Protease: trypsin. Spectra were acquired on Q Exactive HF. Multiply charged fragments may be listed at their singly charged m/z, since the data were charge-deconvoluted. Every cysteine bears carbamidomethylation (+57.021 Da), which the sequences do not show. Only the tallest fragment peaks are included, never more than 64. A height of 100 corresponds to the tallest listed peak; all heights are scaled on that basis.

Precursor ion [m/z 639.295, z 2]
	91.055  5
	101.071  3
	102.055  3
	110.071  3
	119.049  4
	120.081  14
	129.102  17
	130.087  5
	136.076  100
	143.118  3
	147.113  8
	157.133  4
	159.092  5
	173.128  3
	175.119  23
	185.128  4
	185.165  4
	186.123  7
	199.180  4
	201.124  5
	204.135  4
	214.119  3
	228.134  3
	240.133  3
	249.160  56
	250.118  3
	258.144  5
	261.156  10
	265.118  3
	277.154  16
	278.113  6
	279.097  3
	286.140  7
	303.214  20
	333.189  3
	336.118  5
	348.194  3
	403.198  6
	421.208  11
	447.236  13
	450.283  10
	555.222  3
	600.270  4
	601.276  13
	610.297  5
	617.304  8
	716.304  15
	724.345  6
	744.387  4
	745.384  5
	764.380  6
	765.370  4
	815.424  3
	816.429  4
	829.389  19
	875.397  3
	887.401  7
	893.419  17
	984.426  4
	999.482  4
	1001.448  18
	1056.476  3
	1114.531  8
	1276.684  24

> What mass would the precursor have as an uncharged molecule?
1276.575 Da, from (m/z − 1.00728) × 2.

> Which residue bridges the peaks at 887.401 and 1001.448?
The step is 114.047; asparagine (N) has residue mass 114.043 and matches it.

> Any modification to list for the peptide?
No modification to report.

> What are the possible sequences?
YLNYNYWGGK
Est. probability: 90%

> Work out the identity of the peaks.
* 129.102 = y1-H2O
* 130.087 = y1-NH3
* 136.076 = imm. Y
* 147.113 = y1
* 159.092 = imm. W
* 186.123 = y2-H2O
* 204.135 = y2
* 228.134 = LN internal
* 249.160 = a2
* 250.118 = NY-CO internal
* 261.156 = y3
* 277.154 = b2
* 278.113 = NY internal
* 447.236 = y4
* 555.222 = NYNY internal
* 610.297 = y5
* 724.345 = y6
* 887.401 = y7
* 984.426 = y8-NH3
* 1001.448 = y8
* 1114.531 = y9